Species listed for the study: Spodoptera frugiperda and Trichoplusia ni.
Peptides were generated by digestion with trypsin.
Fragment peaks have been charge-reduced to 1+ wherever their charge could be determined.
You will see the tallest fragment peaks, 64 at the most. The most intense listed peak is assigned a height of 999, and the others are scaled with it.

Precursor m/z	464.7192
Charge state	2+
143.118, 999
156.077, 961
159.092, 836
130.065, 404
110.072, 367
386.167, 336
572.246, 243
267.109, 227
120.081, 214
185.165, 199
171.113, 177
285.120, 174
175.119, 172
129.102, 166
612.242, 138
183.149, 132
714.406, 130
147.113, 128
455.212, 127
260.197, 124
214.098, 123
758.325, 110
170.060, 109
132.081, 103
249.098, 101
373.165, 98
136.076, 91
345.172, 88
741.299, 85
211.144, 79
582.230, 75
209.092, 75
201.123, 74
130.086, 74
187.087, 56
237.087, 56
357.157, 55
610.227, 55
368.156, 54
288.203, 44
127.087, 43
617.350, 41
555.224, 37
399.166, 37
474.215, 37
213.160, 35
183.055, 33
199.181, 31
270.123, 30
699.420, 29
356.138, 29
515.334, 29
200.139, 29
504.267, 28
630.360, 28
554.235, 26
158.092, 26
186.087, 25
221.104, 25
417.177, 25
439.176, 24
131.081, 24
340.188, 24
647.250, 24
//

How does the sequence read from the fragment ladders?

Precursor m/z 464.7192, charge 2+, neutral mass 927.424 Da.

From a start of water plus a proton (19.018), the y ions read from the C-terminal end:
y1 156.077: +137.059 = H
y2 285.120: +129.043 = E
y3 386.167: +101.047 = T
y4 572.246: +186.079 = W
y5 758.325: +186.079 = W
From the final y ion to the whole peptide (MH+): 170.11 = tentatively A + V, or G + L/I, order unknown

These singly charged ions give only part of the sequence: [170.11 Da]WWTEH.

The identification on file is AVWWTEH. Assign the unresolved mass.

170.11 Da is AV, whose residues add up to 170.106.
The peptide's calculated mass is 927.424 Da.

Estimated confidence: secure
Matched peaks: 143.118 -> a2; 156.077 -> y1; 159.092 -> Imm-W; 110.072 -> Imm-H; 386.167 -> y3; 572.246 -> y4; 267.109 -> y2-H2O; 171.113 -> b2; 285.120 -> y2; 758.325 -> y5; 373.165 -> internal WW; 345.172 -> internal WW-CO; 368.156 -> y3-H2O; 399.166 -> internal WTE-H2O; 474.215 -> internal WWT; 554.235 -> y4-H2O; 417.177 -> internal WTE